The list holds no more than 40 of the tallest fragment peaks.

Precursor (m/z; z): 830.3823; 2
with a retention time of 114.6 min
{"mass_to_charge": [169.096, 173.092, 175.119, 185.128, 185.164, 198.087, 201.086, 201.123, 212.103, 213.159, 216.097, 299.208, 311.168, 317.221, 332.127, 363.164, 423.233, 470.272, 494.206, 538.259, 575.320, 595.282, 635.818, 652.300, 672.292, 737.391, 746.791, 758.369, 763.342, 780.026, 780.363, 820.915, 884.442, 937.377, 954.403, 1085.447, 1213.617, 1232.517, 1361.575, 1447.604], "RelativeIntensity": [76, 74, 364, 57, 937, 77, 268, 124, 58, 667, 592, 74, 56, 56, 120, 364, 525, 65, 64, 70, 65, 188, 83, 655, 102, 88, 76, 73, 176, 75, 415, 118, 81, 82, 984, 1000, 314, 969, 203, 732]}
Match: VISQFMC[Propionamide]QGGDFTR
Confidence in the match: 0.90
Precursor error: -2.7 ppm
Explained intensity: 81%
Bond coverage: 10 of 13
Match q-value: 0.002
Precursor neutral mass: 1658.750 Da
Order not fixed by the main ion series: V1-I2, S3-Q4, F12-T13
Identified fragments:
* 1085.45 = y9
* 954.40 = y8
* 1232.52 = y10
* 185.16 = a2
* 1447.60 = y12
* 213.16 = b2
* 652.30 = y6
* 216.10 = int(SQ)
* 423.23 = y3
* 780.36 = y7
* 175.12 = y1
* 363.16 = int(SQF)
* 595.28 = y5
* 763.34 = y7-17
* 201.12 = int(IS)
* 937.38 = y8-17
* 198.09 = int(SQ-18)
* 538.26 = y4
* 575.32 = b5
* 494.21 = int(SQFM)

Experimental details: Conditions of this sample: organism: marine phytoplankton community (marine metagenome); material: seawater particulate biomass on GFF filter; setting: coastal Antarctic surface ocean, shipboard incubation. Digestion enzyme: trypsin. MS used: Orbitrap Fusion.